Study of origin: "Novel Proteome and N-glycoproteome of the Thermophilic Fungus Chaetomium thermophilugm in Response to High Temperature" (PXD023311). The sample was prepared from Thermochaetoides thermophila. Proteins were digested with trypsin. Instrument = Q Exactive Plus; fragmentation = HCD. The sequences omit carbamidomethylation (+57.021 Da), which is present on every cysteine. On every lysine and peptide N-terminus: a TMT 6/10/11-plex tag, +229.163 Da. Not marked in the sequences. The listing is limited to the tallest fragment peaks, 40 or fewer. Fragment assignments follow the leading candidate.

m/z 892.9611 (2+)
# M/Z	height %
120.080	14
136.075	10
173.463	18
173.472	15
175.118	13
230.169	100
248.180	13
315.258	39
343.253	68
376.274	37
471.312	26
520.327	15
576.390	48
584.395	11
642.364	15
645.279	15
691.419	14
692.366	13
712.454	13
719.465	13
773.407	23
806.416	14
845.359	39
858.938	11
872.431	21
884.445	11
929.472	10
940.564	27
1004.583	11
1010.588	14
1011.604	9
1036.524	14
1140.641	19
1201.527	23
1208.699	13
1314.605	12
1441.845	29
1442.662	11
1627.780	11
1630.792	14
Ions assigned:
imm. F	120.080
imm. Y	136.075
y(1)	175.118
intact tag	230.169
a(1)	315.258
b(1)	343.253
b(2)	471.312
b(3)	584.395
y(4)	645.279
b(5)	712.454
y(6)	845.359
precursor-NH3 2+	884.445
b(7)	940.564
b(8)	1011.604
b(9)	1140.641
y(10)	1201.527
y(11)	1314.605
y(12)	1442.662
Shortlist:
1) LQLGALDAEYCFR | 0.99
Mods: only the fixed ones
Theoretical neutral mass: 1783.9130 Da
Precursor mass error: -3.0 ppm
Intensity explained: 55%
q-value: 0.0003
Protein's organism: Chaetomium thermophilum
Order taken from the database: G4-A5, L6-D7, Y10-F12